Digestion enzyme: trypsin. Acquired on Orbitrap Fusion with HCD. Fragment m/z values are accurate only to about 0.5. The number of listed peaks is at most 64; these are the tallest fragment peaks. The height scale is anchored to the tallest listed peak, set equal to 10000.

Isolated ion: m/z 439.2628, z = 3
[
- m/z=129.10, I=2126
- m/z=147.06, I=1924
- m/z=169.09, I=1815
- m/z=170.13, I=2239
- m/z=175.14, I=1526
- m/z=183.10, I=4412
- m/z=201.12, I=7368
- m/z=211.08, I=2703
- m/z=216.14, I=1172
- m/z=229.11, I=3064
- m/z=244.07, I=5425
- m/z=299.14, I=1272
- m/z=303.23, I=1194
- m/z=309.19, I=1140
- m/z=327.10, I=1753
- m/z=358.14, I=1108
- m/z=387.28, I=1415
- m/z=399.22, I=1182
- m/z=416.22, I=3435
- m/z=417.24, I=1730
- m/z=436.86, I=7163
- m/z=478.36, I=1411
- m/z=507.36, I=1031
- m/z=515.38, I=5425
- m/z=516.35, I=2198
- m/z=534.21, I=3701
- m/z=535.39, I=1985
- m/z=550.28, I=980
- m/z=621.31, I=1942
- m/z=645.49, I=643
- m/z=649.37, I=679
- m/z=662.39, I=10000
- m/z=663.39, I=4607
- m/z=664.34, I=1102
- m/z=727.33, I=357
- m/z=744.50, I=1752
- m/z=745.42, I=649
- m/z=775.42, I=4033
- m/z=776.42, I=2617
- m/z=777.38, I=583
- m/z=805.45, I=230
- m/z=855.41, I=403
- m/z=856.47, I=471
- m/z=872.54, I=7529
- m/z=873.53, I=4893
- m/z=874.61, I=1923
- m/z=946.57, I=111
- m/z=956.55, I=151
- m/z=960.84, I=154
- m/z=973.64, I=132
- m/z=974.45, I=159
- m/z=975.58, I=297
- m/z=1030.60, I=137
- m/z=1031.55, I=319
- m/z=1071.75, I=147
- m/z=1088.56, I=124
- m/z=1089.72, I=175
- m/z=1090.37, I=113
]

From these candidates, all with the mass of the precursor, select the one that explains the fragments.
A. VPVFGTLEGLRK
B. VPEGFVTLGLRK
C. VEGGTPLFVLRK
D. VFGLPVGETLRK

Option C: VEGGTPLFVLRK. How many b and y ions match? 6 for A, 3 for B, 11 for C and 5 for D.

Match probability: 0.99
Ions assigned:
- 129.10: y1-H2O
- 147.06: y1
- 201.12: a2
- 211.08: b2-H2O
- 229.11: b2
- 303.23: y2
- 399.22: y3-NH3
- 416.22: y3
- 436.86: y7 2+
- 478.36: y8-H2O 2+
- 507.36: b10 2+
- 515.38: y4
- 516.35: y4 M+1
- 645.49: y5-NH3
- 662.39: y5
- 663.39: y5 M+1
- 775.42: y6
- 776.42: y6 M+1
- 855.41: y7-NH3
- 872.54: y7
- 873.53: y7 M+1
- 973.64: y8
- 1030.60: y9